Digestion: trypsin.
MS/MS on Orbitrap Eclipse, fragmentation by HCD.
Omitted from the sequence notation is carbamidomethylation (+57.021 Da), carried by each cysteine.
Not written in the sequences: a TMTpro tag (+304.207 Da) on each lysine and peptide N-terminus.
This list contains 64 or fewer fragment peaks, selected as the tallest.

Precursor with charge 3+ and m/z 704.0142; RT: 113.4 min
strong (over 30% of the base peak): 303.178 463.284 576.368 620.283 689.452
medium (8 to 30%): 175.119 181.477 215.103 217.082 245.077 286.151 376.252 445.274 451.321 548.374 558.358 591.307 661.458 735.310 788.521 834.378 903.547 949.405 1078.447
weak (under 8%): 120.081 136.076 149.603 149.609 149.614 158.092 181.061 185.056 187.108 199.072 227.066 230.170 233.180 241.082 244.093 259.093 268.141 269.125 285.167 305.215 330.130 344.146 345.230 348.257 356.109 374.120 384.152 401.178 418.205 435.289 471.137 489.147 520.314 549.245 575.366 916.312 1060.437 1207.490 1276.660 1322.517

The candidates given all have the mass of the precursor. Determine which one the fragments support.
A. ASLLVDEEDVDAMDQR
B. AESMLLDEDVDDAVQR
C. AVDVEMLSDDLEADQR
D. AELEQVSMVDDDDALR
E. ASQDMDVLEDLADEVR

Choice A (ASLLVDEEDVDAMDQR). Matched ions (b and y): 18 for A, 3 for B, 4 for C, 2 for D and 3 for E.

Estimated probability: 0.99
Labelled peaks:
- y1-NH3, 158.092
- y1, 175.119
- VD-CO internal, 187.108
- VD internal, 215.103
- DE-CO internal, 217.082
- DE-H2O internal, 227.066
- EE-H2O internal, 241.082
- DQ internal, 244.093
- DE internal, 245.077
- EE internal, 259.093
- y2-H2O, 285.167
- y2-NH3, 286.151
- y2, 303.178
- cleaved tag, 305.215
- DVD internal, 330.130
- VDE internal, 344.146
- a1, 348.257
- DEE-H2O internal, 356.109
- DEE internal, 374.120
- b1, 376.252
- y3-NH3, 401.178
- y3, 418.205
- a2, 435.289
- b2-H2O, 445.274
- b2, 463.284
- DEED internal, 489.147
- a3, 548.374
- y4, 549.245
- b3-H2O, 558.358
- b3, 576.368
- y5, 620.283
- a4, 661.458
- b4, 689.452
- y6, 735.310
- b5, 788.521
- y7, 834.378
- b6, 903.547
- y8, 949.405
- y9-H2O, 1060.437
- y9, 1078.447
- y10, 1207.490
- b9, 1276.660
- y11, 1322.517